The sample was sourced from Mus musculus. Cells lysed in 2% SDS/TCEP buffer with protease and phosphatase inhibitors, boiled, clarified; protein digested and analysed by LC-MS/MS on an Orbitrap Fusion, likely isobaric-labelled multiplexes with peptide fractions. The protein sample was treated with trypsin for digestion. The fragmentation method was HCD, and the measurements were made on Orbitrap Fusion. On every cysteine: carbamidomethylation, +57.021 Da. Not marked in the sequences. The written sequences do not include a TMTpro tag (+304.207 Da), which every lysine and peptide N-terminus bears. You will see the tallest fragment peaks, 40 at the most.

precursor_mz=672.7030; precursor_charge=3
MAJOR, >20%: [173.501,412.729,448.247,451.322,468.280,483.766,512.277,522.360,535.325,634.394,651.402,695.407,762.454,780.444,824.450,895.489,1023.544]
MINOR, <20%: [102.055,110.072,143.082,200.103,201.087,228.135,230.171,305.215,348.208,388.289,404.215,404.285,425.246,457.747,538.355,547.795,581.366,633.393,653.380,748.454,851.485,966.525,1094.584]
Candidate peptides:
#1 YLNEAAGAAAEEAK (confidence 99%)
Molecular formula: C76[13C]14H144N18[15N]4O29; Calculated mass: 2015.0821 Da; Error: +2.5 ppm; Matched intensity: 41%; Protein: 5'-3' exoribonuclease 1 (Xrn1, P97789); Neutral mass: 2015.087 Da; Order taken from the database: none
Peak identities: 102.055 -> immonium E | 200.103 -> AAG internal | 305.215 -> cleaved tag | 451.322 -> y1 | 468.280 -> b1 | 522.360 -> y2 | 581.366 -> b2 | 633.393 -> y3-H2O | 651.402 -> y3 | 695.407 -> b3 | 780.444 -> y4 | 824.450 -> b4 | 851.485 -> y5 | 895.489 -> b5 | 966.525 -> b6 | 1023.544 -> b7 | 1094.584 -> b8